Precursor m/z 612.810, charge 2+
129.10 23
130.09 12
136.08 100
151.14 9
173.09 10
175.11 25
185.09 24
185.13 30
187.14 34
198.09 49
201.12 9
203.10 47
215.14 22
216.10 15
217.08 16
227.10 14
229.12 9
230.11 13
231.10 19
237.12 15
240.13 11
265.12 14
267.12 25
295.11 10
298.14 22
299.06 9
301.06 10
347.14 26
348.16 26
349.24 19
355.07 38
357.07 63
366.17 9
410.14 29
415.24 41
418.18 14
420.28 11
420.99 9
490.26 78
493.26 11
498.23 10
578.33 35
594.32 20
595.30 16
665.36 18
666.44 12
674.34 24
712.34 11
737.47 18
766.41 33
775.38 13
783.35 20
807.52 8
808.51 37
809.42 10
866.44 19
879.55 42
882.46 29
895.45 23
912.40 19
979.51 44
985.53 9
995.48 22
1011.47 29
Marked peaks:
  185.13 y1
  578.33 y6
  665.36 y7
  766.41 y8
  895.45 y9
  217.08 b2
  783.35 b8-H2O
Interpretation: TDLETSPGAAPR[Label:13C(6)15N(4)]
Confidence: highly likely
Backbone bonds with an ion: 6 of 11
Protein: Capping protein, Arp2/3 and myosin-I linker protein 2 (CARMIL2, Q6F5E8)
Protein's organism: Homo sapiens

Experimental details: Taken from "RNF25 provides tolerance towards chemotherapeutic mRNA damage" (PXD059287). The sample originates from Homo sapiens. Recorded for this sample: strain: HAP1; material: cells; dose: 5 µM; time: 4 hours; extract: diGly (ubiquitin remnant) peptide enrichment. Peptides were generated by digestion with trypsin. Instrument: Q Exactive Plus (fragmentation by HCD).